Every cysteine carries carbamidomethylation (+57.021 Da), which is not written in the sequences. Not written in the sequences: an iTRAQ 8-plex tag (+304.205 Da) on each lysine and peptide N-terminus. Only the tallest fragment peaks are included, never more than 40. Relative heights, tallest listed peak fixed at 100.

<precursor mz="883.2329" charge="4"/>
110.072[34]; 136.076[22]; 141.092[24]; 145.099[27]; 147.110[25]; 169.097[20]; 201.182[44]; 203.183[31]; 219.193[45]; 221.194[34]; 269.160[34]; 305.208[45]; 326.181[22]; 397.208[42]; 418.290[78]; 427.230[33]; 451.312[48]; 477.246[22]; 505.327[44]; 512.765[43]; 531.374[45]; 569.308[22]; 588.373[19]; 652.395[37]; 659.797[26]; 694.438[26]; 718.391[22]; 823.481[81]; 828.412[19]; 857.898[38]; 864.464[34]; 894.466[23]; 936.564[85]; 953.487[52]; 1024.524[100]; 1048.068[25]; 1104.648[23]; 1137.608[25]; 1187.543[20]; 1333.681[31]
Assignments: y2 +HI = 269.160, y3 +G = 326.181, y4 +T = 427.230, y9 = 894.466, y13 = 1333.681, y17(2+) = 1048.068, b2 +SI = 505.327, b3 +F = 652.395, b6 +GED = 953.487, b7 +A = 1024.524, b8 +L = 1137.608, immonium H = 110.072
Possible peptides:
#1 SIFGEDALANLSIEKPLDNPEAAVTGHI (0.90)
Mods: only the fixed ones
Backbone bonds with an ion: 11 of 27
Protein match: Coatomer subunit beta (C7M84_009834, A0A3R7PHF2)

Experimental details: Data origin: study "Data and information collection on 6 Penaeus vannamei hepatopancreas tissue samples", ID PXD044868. The origin of the sample is Penaeus vannamei. Conditions of this sample: material: hepatopancreas; treatment: white spot syndrome virus infection; time: 12 h post infection. The proteins underwent trypsin digestion. The spectra were recorded on Q Exactive HF.